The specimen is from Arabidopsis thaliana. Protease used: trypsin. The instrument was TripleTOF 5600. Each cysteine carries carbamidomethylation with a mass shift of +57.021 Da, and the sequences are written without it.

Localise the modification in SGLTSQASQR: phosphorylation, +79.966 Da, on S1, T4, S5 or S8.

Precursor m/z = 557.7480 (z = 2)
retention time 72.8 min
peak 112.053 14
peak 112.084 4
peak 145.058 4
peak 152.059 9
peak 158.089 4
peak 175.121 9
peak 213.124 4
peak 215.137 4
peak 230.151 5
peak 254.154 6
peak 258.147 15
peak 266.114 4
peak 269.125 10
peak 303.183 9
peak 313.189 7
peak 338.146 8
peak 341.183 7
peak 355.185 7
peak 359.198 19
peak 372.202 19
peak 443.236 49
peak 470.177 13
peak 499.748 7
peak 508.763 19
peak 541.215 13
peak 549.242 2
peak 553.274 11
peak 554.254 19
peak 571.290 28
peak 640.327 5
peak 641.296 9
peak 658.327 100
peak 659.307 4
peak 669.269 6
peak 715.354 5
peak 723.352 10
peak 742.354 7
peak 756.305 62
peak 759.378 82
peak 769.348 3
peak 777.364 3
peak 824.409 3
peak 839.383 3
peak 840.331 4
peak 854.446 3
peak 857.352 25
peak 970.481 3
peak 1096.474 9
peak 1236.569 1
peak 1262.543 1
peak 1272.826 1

S8 bears the modification, and the peptide is SGLTSQAS[+79.9663]QR. Looking at y3 at 470.177, y4 at 541.215 and y5 at 669.269, the match is with S8, not with S5. Fits S8, not T4: b4 at 359.198, y4 at 541.215 and y6 at 756.305. Agreement with b4 at 359.198, y6 at 756.305 and y7 at 857.352 is found for S8 but not for S1.

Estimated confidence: 99%
Fragment annotation: y6-98 at 658.327, y7-98 at 759.378, y6 at 756.305, y4-98 at 443.236, y5-98 at 571.290, y7 at 857.352, p-98^2 at 508.763, y3-98 at 372.202, b4 at 359.198, b3 at 258.147, y4 at 541.215, y3 at 470.177, y2 at 303.183, y1 at 175.121, b4-18 at 341.183, y5 at 669.269, a3 at 230.151, internal-LT at 215.137, b2 at 145.058, y1-17 at 158.089, y7-17 at 840.331, p-17^2 at 549.242